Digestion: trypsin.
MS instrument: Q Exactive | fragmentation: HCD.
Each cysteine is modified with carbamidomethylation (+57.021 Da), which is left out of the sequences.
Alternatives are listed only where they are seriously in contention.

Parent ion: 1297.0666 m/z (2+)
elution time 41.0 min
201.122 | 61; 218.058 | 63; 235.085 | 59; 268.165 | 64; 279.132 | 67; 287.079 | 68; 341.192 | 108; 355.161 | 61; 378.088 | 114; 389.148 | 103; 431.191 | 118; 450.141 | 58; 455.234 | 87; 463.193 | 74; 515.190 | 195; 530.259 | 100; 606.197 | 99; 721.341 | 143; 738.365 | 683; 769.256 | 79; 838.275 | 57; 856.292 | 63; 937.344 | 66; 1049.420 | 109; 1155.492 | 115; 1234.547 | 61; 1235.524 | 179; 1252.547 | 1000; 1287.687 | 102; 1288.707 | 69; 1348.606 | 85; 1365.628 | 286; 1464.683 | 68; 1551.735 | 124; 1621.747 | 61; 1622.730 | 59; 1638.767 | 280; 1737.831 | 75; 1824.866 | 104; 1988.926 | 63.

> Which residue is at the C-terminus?
K, that is, lysine.

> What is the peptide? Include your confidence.
DLCGCYSVSSVLPGCAEPWNHGK (99%)

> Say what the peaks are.
a2+: 201.122
int CG: 218.058
int LPG: 268.165
y3+: 341.192
int CGC: 378.088
b3+: 389.148
y4+: 455.234
int PGCAE: 515.190
b5+: 606.197
y6-NH3+: 721.341
y6+: 738.365
b6+: 769.256
b7-H2O+: 838.275
b7+: 856.292
b8-H2O+: 937.344
y10+: 1155.492
y11-H2O+: 1234.547
y11-NH3+: 1235.524
y11+: 1252.547
y12-NH3+: 1348.606
y12+: 1365.628
y13+: 1464.683
y14+: 1551.735
y15-NH3+: 1621.747
y15+: 1638.767
y16+: 1737.831
y17+: 1824.866